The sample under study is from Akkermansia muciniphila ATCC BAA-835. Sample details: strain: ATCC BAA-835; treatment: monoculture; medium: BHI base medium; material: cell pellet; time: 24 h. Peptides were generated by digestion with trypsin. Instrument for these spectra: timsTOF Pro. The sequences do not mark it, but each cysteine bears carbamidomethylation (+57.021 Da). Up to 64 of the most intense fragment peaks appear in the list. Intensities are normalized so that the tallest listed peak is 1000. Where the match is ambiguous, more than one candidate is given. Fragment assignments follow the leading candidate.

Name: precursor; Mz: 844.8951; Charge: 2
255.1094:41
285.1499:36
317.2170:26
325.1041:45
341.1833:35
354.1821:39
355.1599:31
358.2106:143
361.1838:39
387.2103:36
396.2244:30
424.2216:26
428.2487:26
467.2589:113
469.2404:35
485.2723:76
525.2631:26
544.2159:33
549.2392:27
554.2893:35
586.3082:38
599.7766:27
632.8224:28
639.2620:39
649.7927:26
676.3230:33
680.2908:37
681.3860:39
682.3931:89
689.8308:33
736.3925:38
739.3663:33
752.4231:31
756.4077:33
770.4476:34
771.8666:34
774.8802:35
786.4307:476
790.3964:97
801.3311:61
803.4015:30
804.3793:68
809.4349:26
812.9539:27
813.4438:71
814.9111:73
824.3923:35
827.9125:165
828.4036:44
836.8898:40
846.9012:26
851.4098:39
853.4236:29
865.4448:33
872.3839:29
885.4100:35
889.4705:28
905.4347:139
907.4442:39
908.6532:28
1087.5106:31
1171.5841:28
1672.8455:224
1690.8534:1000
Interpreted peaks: y3 at 361.1838; y5 at 549.2392; y7 at 801.3311; y12^2 at 689.8308
Call: FYDIHIVHDGMDAR
Match confidence: fairly confident, 90%
Modifications: none
Calculated monoisotopic mass: 1687.7777 Da
Error: -1.2 ppm
Species: Akkermansia muciniphila
Neutral mass: 1687.776 Da